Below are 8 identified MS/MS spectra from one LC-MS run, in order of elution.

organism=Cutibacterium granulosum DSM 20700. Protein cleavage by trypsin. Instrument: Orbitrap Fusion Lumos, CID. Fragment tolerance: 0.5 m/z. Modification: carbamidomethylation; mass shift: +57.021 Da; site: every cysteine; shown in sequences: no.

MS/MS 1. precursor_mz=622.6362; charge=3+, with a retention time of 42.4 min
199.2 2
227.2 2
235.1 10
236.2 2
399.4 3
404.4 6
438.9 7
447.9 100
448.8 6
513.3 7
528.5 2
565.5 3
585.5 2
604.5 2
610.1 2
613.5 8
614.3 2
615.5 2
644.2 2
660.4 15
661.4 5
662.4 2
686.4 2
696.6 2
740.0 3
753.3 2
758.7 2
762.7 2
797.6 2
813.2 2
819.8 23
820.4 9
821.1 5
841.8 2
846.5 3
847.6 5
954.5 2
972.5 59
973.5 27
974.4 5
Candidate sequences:
  LAFDGHESDPHFGPLAR: 90%
Mods: none
Chemical formula: C84H120N24O25
Bond coverage: 6 of 16
From protein: Acetyltransferase, GNAT family protein (H641_05555, U1GER7)
Fragment assignments:
m/z 399.4: y7(2+)
m/z 447.9: y8(2+)
m/z 513.3: y5
m/z 613.5: y11(2+)
m/z 660.4: y6
m/z 661.4: y6 M+1
m/z 797.6: y7
m/z 846.5: b16(2+)
m/z 972.5: b9
m/z 973.5: b9 M+1

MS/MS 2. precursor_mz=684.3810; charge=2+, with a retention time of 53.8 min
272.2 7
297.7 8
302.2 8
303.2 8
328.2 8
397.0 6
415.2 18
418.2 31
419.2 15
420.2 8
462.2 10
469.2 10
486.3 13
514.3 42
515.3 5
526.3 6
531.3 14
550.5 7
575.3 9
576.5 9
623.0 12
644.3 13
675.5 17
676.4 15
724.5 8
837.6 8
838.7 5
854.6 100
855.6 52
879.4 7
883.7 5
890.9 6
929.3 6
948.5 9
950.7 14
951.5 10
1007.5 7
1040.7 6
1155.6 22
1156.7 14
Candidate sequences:
  LVDGEPILLGADR: 99%
Mods: none
Chemical formula: C60H102N16O20
Bond coverage: 7 of 12
Fragment assignments:
m/z 272.2: y2-H2O
m/z 328.2: b3
m/z 418.2: y4
m/z 486.3: a5
m/z 514.3: b5
m/z 515.3: b5 M+1
m/z 531.3: y5
m/z 644.3: y6
m/z 675.5: precursor-H2O(2+)
m/z 724.5: b7
m/z 854.6: y8
m/z 855.6: y8 M+1
m/z 950.7: b9
m/z 951.5: b9 M+1
m/z 1007.5: b10
m/z 1040.7: y10
m/z 1155.6: y11
m/z 1156.7: y11 M+1

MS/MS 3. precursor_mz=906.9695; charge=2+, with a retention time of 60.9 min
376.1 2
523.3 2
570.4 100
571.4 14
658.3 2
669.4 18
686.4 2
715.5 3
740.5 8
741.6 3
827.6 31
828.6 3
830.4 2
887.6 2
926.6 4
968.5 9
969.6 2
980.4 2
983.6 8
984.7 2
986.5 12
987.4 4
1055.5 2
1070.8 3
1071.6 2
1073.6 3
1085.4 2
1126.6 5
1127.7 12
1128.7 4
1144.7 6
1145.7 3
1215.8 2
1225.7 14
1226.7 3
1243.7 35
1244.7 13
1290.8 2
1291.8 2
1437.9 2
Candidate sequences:
  FVEFYGSGVSAVPLANR: 99%
Mods: none
Chemical formula: C84H125N21O24
Bond coverage: 10 of 16
From protein: Aconitate hydratase (acnA, U1GJL3)
Fragment assignments:
m/z 523.3: b4
m/z 570.4: y5
m/z 571.4: y5 M+1
m/z 669.4: y6
m/z 686.4: b5
m/z 715.5: a6
m/z 740.5: y7
m/z 741.6: y7 M+1
m/z 827.6: y8
m/z 828.6: y8 M+1
m/z 830.4: b7
m/z 887.6: b8
m/z 926.6: y9
m/z 968.5: b9-H2O
m/z 969.6: b9-H2O M+1
m/z 983.6: y10
m/z 984.7: y10 M+1
m/z 986.5: b9
m/z 987.4: b9 M+1
m/z 1055.5: b10-H2O
m/z 1070.8: y11
m/z 1071.6: y11 M+1
m/z 1073.6: b10
m/z 1126.6: b11-H2O
m/z 1127.7: y12
m/z 1128.7: y12 M+1
m/z 1144.7: b11
m/z 1145.7: b11 M+1
m/z 1225.7: b12-H2O
m/z 1243.7: b12
m/z 1244.7: b12 M+1
m/z 1290.8: y13
m/z 1291.8: y13 M+1
m/z 1437.9: y14

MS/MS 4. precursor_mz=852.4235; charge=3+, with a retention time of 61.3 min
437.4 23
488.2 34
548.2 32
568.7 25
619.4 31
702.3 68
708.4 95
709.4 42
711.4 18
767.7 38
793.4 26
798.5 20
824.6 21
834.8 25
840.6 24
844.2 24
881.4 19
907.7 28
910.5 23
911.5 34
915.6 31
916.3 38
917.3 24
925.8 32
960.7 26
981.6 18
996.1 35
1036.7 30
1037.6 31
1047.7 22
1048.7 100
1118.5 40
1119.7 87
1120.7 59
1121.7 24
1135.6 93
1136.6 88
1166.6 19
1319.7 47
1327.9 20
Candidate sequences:
  QWLHAAQLSFTHPGTGDWVTFR: 90%
Mods: none
Chemical formula: C119H167N33O31
Bond coverage: 5 of 21
From protein: Pseudouridine synthase (H641_06603, U1EWR2)
Fragment assignments:
m/z 708.4: y5
m/z 709.4: y5 M+1
m/z 915.6: b17-H2O(2+)
m/z 960.7: y17(2+)
m/z 981.6: y8
m/z 996.1: y18(2+)
m/z 1135.6: y10

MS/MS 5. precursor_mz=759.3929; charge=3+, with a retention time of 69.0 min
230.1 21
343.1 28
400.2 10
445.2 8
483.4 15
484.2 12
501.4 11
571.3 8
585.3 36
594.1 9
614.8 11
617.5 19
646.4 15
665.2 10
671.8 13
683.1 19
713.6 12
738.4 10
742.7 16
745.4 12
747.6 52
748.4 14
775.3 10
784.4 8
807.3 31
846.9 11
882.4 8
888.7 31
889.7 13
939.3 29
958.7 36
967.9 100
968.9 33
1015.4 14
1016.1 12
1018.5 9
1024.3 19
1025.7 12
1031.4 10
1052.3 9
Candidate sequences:
  DNLGTYEAALSMGVLRPEAIR: 99%
Mods: none
Chemical formula: C98H162N28O32S
Bond coverage: 10 of 20
Fragment assignments:
m/z 230.1: b2
m/z 343.1: b3
m/z 400.2: b4
m/z 483.4: b5-H2O
m/z 501.4: b5
m/z 571.3: y10(2+)
m/z 585.3: y5
m/z 614.8: y11(2+)
m/z 646.4: b6-H2O
m/z 671.8: y12(2+)
m/z 683.1: y19(3+)
m/z 742.7: y14(2+)
m/z 775.3: b7-H2O
m/z 807.3: y15(2+)
m/z 846.9: b16(2+)
m/z 888.7: y16(2+)
m/z 939.3: y17(2+)
m/z 967.9: y18(2+)
m/z 1024.3: y19(2+)

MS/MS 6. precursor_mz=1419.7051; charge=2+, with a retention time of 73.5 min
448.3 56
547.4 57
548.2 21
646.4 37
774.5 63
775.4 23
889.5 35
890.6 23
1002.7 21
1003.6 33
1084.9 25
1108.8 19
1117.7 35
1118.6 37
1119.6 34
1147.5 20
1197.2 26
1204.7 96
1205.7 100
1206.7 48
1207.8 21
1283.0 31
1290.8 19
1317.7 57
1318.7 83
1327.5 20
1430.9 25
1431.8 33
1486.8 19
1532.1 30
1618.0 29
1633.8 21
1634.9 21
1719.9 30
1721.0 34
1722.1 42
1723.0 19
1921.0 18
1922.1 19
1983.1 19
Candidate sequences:
  SVAAAM(+15.99)PTSSSLSTTLLSDLDGAVVTDGR: 99%
Mods: oxidation on M6
Chemical formula: C117H200N32O47S
Bond coverage: 11 of 28
Fragment assignments:
m/z 448.3: y4
m/z 547.4: y5 or b6
m/z 646.4: y6
m/z 774.5: y8
m/z 775.4: y8 M+1
m/z 889.5: y9
m/z 890.6: y9 M+1
m/z 1002.7: y10
m/z 1117.7: y11
m/z 1204.7: y12
m/z 1317.7: y13
m/z 1430.9: y14
m/z 1532.1: y15
m/z 1719.9: y17
m/z 1721.0: y17 M+1
m/z 1722.1: b18
m/z 1723.0: b18 M+1

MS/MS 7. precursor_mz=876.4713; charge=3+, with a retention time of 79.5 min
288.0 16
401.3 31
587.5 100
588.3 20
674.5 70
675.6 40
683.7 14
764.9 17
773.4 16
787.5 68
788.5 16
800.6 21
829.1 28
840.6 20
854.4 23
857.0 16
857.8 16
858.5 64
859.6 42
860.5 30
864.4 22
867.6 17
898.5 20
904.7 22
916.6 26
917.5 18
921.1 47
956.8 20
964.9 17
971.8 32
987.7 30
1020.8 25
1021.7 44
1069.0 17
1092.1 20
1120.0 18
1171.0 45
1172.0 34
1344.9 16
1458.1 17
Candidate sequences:
  ALNEIAMDRDQSLAQLALSWILR: 90%
Mods: none
Chemical formula: C115H191N33O35S
Bond coverage: 8 of 22
Fragment assignments:
m/z 288.0: y2
m/z 401.3: y3
m/z 587.5: y4
m/z 588.3: y4 M+1
m/z 674.5: y5
m/z 675.6: y5 M+1
m/z 764.9: b14(2+)
m/z 787.5: y6
m/z 788.5: y6 M+1
m/z 829.1: b15(2+)
m/z 840.6: y7-H2O or b8-H2O
m/z 858.5: y7 or b8
m/z 921.1: b17(2+)
m/z 971.8: y8
m/z 1171.0: b21(2+) or y10
m/z 1344.9: b12

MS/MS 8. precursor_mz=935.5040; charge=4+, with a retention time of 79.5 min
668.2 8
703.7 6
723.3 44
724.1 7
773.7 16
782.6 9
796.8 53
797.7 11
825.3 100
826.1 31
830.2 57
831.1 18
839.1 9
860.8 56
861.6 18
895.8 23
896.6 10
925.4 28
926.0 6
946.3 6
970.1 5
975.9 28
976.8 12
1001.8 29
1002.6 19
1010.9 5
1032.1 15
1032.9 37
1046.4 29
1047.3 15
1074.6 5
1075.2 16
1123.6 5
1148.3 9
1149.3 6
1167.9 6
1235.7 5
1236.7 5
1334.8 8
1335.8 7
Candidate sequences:
  VPVDPIEGIDEAVAGTILTEAGFPAEEHAAIVPAIVK: 90%
Mods: none
Chemical formula: C170H272N40O54
Bond coverage: 11 of 36
From protein: Succinate--CoA ligase [ADP-forming] subunit beta (sucC, U1FB21)
Fragment assignments:
m/z 723.3: y14(2+)
m/z 782.6: b16(2+)
m/z 796.8: y15(2+) or y24-H2O(3+)
m/z 825.3: y16(2+)
m/z 839.1: b17(2+)
m/z 860.8: y17(2+)
m/z 895.8: b18(2+)
m/z 925.4: y18(2+)
m/z 946.3: b19(2+)
m/z 975.9: y19(2+)
m/z 1032.1: y20(2+)
m/z 1046.4: b21(2+)
m/z 1074.6: b22(2+)
m/z 1148.3: b23(2+)
m/z 1167.9: y23(2+)
m/z 1235.7: b12
m/z 1334.8: b13
m/z 1335.8: b13 M+1